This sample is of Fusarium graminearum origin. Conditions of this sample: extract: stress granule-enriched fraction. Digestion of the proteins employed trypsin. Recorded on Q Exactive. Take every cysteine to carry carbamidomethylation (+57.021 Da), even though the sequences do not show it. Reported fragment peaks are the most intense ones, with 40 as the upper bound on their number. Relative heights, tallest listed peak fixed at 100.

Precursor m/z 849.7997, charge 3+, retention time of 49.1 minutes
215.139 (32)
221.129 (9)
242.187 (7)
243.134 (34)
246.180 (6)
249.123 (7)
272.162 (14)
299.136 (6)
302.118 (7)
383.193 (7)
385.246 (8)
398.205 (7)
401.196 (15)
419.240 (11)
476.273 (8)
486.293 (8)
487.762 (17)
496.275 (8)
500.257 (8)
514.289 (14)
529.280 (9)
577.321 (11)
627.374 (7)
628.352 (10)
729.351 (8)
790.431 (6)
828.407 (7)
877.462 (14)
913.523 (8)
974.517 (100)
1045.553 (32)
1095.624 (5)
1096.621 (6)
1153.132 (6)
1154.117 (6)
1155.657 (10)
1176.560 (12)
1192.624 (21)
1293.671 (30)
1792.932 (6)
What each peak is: 215.139 (a2) | 221.129 (internal TF-CO) | 242.187 (internal IK) | 243.134 (b2) | 246.180 (y2) | 249.123 (internal TF) | 272.162 (internal TGI) | 299.136 (internal PSN) | 302.118 (internal PGM(ox)) | 383.193 (b4-H2O) | 385.246 (internal TGII) | 398.205 (internal PSNV) | 476.273 (y4) | 486.293 (a5) | 487.762 (y9++) | 496.275 (b5-H2O) | 500.257 (internal PGM(ox)VV) | 514.289 (b5) | 577.321 (y5) | 627.374 (b6) | 790.431 (y7) | 877.462 (y8) | 974.517 (y9) | 1045.553 (y10) | 1153.132 (y22++) | 1155.657 (b11) | 1192.624 (y11) | 1293.671 (y12) | 1792.932 (y17)
Ranked matches:
- IETGIIKPGM(ox)VVTFAPSNVTTEVK (very high)
Formula: C114H191N27O36S; Precursor error: +4.2 ppm; Intensity explained: 82%; Neutral mass: 2546.377 Da; Order not shown by the fragments: I1-E2, T3-I5, P8-V11, N18-V19, T21-E22, V23-K24